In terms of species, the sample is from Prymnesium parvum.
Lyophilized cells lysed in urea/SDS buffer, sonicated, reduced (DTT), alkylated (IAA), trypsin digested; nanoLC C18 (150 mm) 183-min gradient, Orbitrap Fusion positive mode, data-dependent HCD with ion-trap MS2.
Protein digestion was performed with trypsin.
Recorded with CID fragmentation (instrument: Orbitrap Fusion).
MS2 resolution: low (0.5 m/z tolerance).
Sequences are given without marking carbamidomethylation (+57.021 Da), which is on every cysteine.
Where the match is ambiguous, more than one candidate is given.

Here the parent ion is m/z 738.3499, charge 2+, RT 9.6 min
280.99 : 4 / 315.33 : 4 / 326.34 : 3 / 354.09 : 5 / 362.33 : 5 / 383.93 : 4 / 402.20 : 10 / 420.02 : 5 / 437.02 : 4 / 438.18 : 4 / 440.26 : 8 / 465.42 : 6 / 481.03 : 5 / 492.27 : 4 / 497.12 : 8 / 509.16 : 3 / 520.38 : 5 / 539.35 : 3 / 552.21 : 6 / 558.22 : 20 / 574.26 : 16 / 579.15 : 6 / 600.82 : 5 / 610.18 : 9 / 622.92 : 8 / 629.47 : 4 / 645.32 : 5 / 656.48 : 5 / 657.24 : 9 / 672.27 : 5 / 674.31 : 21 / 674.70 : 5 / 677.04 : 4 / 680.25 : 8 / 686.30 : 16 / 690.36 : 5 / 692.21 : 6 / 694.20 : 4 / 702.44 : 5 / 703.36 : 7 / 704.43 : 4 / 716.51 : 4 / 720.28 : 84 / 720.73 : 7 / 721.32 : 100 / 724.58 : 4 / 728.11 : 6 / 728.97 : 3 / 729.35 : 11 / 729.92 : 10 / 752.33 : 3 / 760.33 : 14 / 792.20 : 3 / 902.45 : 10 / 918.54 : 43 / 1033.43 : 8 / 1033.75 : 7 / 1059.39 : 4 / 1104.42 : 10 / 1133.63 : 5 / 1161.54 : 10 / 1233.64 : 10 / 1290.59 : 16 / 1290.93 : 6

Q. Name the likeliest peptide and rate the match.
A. GKGEADSAGETASPAK
Probability correct: 0.99
Runners-up: none close

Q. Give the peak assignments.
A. 315.33 -> y(3); 354.09 -> b(4)-H2O; 402.20 -> y(4); 558.22 -> b(6); 574.26 -> y(6); 645.32 -> b(7); 686.30 -> y(7)-NH3; 703.36 -> y(7); 704.43 -> y(7) isotope; 716.51 -> b(8); 729.35 -> parent-H2O++; 760.33 -> y(8); 902.45 -> b(10); 918.54 -> y(10); 1033.43 -> y(11); 1104.42 -> y(12); 1161.54 -> b(13); 1233.64 -> y(13); 1290.59 -> y(14)

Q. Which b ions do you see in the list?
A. b6, b7, b8, b10 and b13.

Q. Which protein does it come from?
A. tRNA-binding domain-containing protein (AB1Y20_011333, A0AB34IMX3), residues 227 to 242.